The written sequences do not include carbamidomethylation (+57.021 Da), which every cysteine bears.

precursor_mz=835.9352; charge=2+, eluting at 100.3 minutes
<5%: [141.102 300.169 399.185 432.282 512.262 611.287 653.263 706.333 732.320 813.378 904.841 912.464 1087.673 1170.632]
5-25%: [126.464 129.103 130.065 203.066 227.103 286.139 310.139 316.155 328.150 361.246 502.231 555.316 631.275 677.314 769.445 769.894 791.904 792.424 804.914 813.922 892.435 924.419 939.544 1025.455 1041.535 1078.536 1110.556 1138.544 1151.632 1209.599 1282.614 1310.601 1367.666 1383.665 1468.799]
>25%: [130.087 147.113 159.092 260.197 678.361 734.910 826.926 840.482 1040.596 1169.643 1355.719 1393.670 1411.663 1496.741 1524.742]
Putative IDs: no peptide assigned

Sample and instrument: In terms of species, the sample is from Sordaria macrospora. The sample was digested using trypsin.